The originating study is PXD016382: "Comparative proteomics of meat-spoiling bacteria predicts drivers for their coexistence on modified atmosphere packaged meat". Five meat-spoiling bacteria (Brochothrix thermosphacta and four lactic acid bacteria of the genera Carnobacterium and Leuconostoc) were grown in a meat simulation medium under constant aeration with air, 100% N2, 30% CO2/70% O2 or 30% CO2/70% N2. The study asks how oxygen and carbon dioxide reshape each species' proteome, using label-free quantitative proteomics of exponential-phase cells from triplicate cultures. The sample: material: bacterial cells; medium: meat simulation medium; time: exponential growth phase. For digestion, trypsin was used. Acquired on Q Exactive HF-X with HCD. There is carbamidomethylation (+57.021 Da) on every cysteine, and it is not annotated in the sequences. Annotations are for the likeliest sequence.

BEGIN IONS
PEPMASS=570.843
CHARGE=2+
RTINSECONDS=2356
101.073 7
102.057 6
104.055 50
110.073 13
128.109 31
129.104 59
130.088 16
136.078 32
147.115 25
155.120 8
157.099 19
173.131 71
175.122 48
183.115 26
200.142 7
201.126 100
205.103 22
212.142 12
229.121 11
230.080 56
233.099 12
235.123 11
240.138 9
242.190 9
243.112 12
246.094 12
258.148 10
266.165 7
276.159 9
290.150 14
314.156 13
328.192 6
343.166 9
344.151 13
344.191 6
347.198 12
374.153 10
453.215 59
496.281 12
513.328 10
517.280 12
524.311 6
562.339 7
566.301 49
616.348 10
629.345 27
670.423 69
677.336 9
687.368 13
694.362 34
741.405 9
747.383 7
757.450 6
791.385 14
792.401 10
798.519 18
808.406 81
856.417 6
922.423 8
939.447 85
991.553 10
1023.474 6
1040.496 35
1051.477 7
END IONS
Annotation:
147.12: y1
276.16: y2
347.20: y3
670.42: y6
798.52: y7
513.33: y9++
230.08: b2
343.17: b3
129.10: y1-H2O
130.09: y1-NH3
258.15: y2-H2O
102.06: immonium E
Rank 1: DNLKPLLAEK - 0.99
Modifications: none; Molecular formula: C51H89N13O16; Cleavages seen: 7 of 9; Protein match: Peptidoglycan DD-metalloendopeptidase family protein (RAK27_05035, A0AAW9K439); Location: 100-109
Another precursor seems to contribute: VTMNQIYDR (2+), giving y1 175.12, b2 201.13, y2 290.15, y3 453.22, y4 566.30, y5 694.36, y6 808.41, y7 939.45, y8 1040.50